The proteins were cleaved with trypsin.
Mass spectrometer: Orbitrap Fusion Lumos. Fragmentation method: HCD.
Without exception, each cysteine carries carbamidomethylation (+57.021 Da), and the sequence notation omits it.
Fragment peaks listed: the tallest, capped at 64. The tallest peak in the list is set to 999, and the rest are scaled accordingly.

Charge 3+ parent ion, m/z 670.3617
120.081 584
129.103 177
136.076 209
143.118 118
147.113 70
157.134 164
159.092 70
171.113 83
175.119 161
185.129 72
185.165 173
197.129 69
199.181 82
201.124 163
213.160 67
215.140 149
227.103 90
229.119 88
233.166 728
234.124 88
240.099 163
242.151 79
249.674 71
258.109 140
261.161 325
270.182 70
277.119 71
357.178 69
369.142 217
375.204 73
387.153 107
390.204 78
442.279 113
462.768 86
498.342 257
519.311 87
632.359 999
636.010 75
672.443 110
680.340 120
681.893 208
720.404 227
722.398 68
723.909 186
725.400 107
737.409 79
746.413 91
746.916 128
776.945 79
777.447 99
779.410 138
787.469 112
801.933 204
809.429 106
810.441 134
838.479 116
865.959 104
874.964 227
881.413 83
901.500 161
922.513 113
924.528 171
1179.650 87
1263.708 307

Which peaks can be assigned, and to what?
632.359 y11^2, 233.166 a2, 120.081 immonium F, 261.161 b2, 1263.708 y11, 874.964 y15^2, 369.142 internal EQE-H2O, 681.893 y12^2, 801.933 y14-NH3^2, 924.528 y8, 201.124 internal EV-CO, 240.099 internal EQ-H2O, 175.119 y1, 215.140 internal IT, 258.109 internal EQ, 810.441 y14^2, 746.916 y13^2 M+1, 143.118 internal GL-CO, 787.469 y7, 672.443 y6, 387.153 internal EQE, 865.959 y15-H2O^2, 746.413 y13^2, 227.103 internal PE, 229.119 internal EV, 519.311 y9^2, 462.768 y8^2, 171.113 internal GL, 737.409 y13-H2O^2, 390.204 b3, 277.119 internal FE, 357.178 internal QEV, 197.129 internal VP

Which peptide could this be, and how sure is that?
1) LFEQEVPEIHDGLITIR	0.99

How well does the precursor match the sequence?
The theoretical m/z is 670.3616, which gives an error of +0.2 ppm.

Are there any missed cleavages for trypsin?
No missed cleavages.

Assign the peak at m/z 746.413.
The ion at m/z 746.413 is y13^2, corresponding to the last 13 residues (EVPEIHDGLITIR), charge 2+.

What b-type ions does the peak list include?
b2 and b3.